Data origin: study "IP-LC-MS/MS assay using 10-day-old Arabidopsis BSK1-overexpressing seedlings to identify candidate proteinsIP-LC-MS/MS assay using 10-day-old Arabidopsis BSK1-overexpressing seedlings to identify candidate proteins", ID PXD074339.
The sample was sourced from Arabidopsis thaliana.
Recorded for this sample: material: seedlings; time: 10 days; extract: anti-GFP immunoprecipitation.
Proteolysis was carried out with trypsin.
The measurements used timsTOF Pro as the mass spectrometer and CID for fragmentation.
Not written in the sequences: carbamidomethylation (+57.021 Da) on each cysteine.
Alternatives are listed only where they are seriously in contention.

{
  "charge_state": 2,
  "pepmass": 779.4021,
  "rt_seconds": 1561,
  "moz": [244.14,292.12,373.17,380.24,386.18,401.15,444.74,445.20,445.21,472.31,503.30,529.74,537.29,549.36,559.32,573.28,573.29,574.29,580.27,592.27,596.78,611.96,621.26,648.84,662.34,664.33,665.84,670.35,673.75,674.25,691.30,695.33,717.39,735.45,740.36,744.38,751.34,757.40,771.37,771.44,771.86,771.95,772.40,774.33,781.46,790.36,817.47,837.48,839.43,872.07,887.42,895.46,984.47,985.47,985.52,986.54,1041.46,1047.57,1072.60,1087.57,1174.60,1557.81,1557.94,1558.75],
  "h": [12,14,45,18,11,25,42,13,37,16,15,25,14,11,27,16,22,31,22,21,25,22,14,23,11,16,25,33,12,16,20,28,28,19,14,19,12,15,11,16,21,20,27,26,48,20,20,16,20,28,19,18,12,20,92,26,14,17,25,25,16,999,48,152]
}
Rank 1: TVEDKPQAADWAVK
Match confidence: 0.90
Modifications: none
Mass error: +4.0 ppm
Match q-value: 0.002
Measured neutral mass: 1556.790 Da
Marked peaks: y8(2+) (444.74) | b4 (445.20) | y4 (503.30) | b5 (573.29) | b6 (670.35) | y9 (985.52) | precursor (1557.81)